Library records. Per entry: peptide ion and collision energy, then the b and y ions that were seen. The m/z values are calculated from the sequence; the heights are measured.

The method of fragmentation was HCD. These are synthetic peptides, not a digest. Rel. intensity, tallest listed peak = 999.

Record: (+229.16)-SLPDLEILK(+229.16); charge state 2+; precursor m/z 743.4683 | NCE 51
317.202 = 999 b1; 376.276 = 220 y1; 430.286 = 240 b2; 489.360 = 120 y2; 527.339 = 10 b3; 602.444 = 40 y3; 642.366 = 320 b4; 731.486 = 10 y4;
755.450 = 40 b5; 884.493 = 40 b6

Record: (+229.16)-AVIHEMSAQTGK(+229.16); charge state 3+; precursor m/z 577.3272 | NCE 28
217.152 = 35 y2(2+); 325.713 = 298 b4(2+); 331.705 = 18 y4(2+); 376.276 = 175 y1; 400.276 = 35 b2; 433.297 = 999 y2; 476.260 = 53 y7(2+); 499.271 = 421 b7(2+);
513.360 = 175 b3; 534.345 = 561 y3; 534.789 = 210 b8(2+); 540.781 = 508 y8(2+); 598.818 = 386 b9(2+); 609.311 = 18 y9(2+); 662.403 = 280 y4; 677.853 = 35 b11(2+);
733.441 = 140 y5; 820.473 = 403 y6; 951.513 = 280 y7; 1068.571 = 35 b8; 1080.556 = 35 y8

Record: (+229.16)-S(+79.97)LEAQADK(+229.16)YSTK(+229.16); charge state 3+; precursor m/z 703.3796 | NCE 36
376.276 = 759 y1; 397.169 = 260 b1; 477.323 = 260 y2; 542.842 = 999 y5(2+); 564.355 = 529 y3; 600.355 = 110 y6(2+); 635.874 = 130 y7(2+); 639.295 = 100 b3;
699.903 = 120 y8(2+); 727.419 = 360 y4; 735.422 = 210 y9(2+); 799.943 = 100 y10(2+); 856.485 = 100 y11(2+); 1270.741 = 50 y7

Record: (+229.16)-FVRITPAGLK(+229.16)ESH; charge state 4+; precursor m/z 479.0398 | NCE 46
156.077 = 999 y1; 243.109 = 180 y2; 316.708 = 170 b3(2+); 372.151 = 20 y3; 373.250 = 20 b4(2+); 377.239 = 200 b1; 423.774 = 130 b5(2+); 472.300 = 10 b6(2+);
476.307 = 140 b2; 485.780 = 10 y7(2+); 507.819 = 70 b7(2+); 514.669 = 50 b10(3+); 536.329 = 190 b8(2+); 557.683 = 20 b11(3+); 592.871 = 30 b9(2+); 632.408 = 10 b3;
899.515 = 10 y6; 1071.651 = 30 b8; 1184.735 = 20 b9

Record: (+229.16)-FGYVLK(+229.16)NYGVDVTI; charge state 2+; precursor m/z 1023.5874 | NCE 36
233.150 = 40 y2; 377.239 = 100 b1; 434.260 = 60 b2; 597.323 = 120 b3; 640.892 = 150 b7(2+); 696.392 = 130 b4; 722.424 = 100 b8(2+); 750.934 = 240 b9(2+);
800.469 = 120 b10(2+); 809.476 = 100 b5; 857.982 = 999 b11(2+); 907.516 = 140 b12(2+); 958.040 = 80 b13(2+); 1166.734 = 20 b6; 1237.699 = 20 y9; 1280.777 = 10 b7;
1350.783 = 20 y10

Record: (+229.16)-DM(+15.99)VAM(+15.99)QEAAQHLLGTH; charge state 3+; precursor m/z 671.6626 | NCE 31
156.077 = 999 y1; 257.124 = 70 y2; 314.146 = 160 y3; 339.190 = 80 y6(2+); 345.197 = 90 b1; 427.230 = 140 y4; 438.738 = 50 y8(2+); 474.257 = 70 y9(2+);
492.233 = 90 b2; 540.314 = 100 y5; 591.301 = 160 b3; 677.373 = 130 y6; 737.337 = 90 b11(2+); 793.879 = 90 b12(2+); 805.432 = 50 y7; 809.373 = 160 b5;
850.421 = 50 b13(2+); 876.469 = 160 y8; 878.932 = 40 b14(2+); 947.506 = 130 y9; 1076.548 = 70 y10

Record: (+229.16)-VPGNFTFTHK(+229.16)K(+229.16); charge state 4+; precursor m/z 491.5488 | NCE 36
290.869 = 160 y3(3+); 324.552 = 90 y4(3+); 329.239 = 689 b1; 367.270 = 300 y2(2+); 373.574 = 50 y5(3+); 376.276 = 230 y1; 407.257 = 50 y6(3+); 426.291 = 20 b2;
435.800 = 629 y3(2+); 456.280 = 20 y7(3+); 483.313 = 300 b3; 486.324 = 829 y4(2+); 559.858 = 999 y5(2+); 597.356 = 979 b4; 610.382 = 539 y6(2+); 683.916 = 80 y7(2+);
733.534 = 30 y2; 740.937 = 10 y8(2+); 744.424 = 190 b5; 769.448 = 20 y9(2+); 845.472 = 100 b6; 870.593 = 10 y3; 992.540 = 20 b7; 1093.588 = 10 b8

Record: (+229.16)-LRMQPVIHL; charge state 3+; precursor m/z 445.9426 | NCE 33
132.102 = 50 y1; 250.181 = 20 b2(2+); 269.161 = 170 y2; 343.254 = 10 b1; 379.731 = 130 b4(2+); 382.245 = 20 y3; 428.257 = 130 b5(2+); 477.791 = 989 b6(2+);
534.333 = 999 b7(2+); 578.366 = 20 y5; 602.863 = 60 b8(2+); 630.396 = 20 b3; 758.454 = 10 b4; 954.576 = 110 b6; 1067.660 = 40 b7

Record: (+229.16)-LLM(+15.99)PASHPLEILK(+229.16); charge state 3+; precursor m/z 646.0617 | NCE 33
245.184 = 10 y2(2+); 343.254 = 110 b1; 376.276 = 599 y1; 422.789 = 20 y5(2+); 456.338 = 160 b2; 471.315 = 719 y6(2+); 489.360 = 819 y2; 498.281 = 450 b7(2+);
539.845 = 130 y7(2+); 546.807 = 90 b8(2+); 583.361 = 40 y8(2+); 602.444 = 599 y3; 603.374 = 440 b3; 667.406 = 100 y10(2+); 667.871 = 340 b10(2+); 724.413 = 110 b11(2+);
731.486 = 679 y4; 740.923 = 10 y11(2+); 771.464 = 200 b5; 780.955 = 40 b12(2+); 797.465 = 20 y12(2+); 844.570 = 240 y5; 858.496 = 350 b6; 941.623 = 999 y6;
995.555 = 190 b7; 1078.682 = 10 y7; 1165.714 = 20 y8; 1333.804 = 10 y10

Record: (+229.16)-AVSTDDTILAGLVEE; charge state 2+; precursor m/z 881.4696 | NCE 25
148.060 = 53 y1; 277.103 = 368 y2; 376.171 = 421 y3; 400.276 = 53 b2; 489.255 = 53 y4; 546.277 = 210 y5; 617.314 = 210 y6; 703.382 = 105 b5;
730.398 = 210 y7; 818.409 = 158 b6; 919.457 = 421 b7; 1032.541 = 999 b8; 1145.625 = 578 b9; 1216.662 = 578 b10; 1273.684 = 421 b11; 1386.768 = 316 b12;
1485.836 = 105 b13